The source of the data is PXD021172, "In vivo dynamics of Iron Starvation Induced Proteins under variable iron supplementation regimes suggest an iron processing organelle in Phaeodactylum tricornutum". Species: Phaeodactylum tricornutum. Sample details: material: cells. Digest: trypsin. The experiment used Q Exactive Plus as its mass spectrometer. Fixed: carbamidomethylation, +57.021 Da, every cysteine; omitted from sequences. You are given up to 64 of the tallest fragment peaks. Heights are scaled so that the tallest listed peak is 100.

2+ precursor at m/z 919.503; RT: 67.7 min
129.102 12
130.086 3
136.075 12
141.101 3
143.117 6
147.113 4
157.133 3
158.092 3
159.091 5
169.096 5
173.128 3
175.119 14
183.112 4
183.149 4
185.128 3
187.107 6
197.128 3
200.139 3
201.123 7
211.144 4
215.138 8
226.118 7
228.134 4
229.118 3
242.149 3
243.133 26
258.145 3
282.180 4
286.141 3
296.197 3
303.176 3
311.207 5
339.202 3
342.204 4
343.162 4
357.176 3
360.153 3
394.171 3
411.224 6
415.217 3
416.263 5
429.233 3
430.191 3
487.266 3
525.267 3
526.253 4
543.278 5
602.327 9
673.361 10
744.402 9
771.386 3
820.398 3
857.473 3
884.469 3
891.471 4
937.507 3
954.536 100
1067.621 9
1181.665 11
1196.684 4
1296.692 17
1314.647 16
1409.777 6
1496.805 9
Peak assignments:
| m/z | ion |
|---|---|
| 175.12 | y1 |
| 303.18 | y2 |
| 416.26 | y3 |
| 602.33 | y5 |
| 673.36 | y6 |
| 744.40 | y7 |
| 857.47 | y8 |
| 954.54 | y9 |
| 1067.62 | y10 |
| 1181.67 | y11 |
| 1296.69 | y12 |
| 1409.78 | y13 |
| 1496.81 | y14 |
| 243.13 | b2 |
| 342.20 | b3 |
| 429.23 | b4 |
| 771.39 | b7 |
| 884.47 | b8 |
| 158.09 | y1-NH3 |
| 937.51 | y9-NH3 |
| 411.22 | b4-H2O |
| 215.14 | a2 |
| 157.13 | int(LA-CO) |
| 169.10 | int(VS-H2O) |
| 173.13 | int(SL-CO) |
| 183.11 | int(SL-H2O) |
| 183.15 | int(LP-CO) |
| 185.13 | int(LA) |
| 187.11 | int(VS) |
| 200.14 | int(NL-CO) |
| 201.12 | int(SL) |
| 211.14 | int(LP) |
| 228.13 | int(NL) |
| 229.12 | int(EV) |
| 242.15 | int(IQ) |
| 282.18 | int(PLA) |
| 343.16 | int(LDN) |
| 415.22 | int(VSLD) |
| 430.19 | int(SLDN) |
Top hit: LEVSLDNLPLAAGEIQR (99%)
PTMs: none | Molecular formula: C80H136N22O27 | Explained intensity: 72% | Bonds covered: 14 of 16 | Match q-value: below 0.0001 | Species: Phaeodactylum tricornutum